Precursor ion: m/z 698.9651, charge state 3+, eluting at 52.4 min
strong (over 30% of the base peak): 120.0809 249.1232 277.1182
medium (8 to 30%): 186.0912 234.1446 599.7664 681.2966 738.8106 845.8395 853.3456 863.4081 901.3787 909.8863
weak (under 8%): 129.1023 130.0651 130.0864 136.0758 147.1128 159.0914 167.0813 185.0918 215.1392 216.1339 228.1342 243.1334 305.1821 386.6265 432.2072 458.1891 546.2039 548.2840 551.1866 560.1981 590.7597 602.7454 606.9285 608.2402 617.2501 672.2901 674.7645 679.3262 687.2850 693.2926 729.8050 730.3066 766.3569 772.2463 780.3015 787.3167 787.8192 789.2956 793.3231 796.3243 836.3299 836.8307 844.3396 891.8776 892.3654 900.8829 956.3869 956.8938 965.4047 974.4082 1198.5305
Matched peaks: no assignments
Plausible peptides: not identified
Measured neutral mass: 2093.873 Da

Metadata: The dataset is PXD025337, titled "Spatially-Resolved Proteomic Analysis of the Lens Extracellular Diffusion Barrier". Material from Bos taurus was analysed. Sample conditions: material: lens cortex (laser capture microdissected). The peptides result from digestion with trypsin. The instrument was Q Exactive Plus, and the fragmentation method was HCD.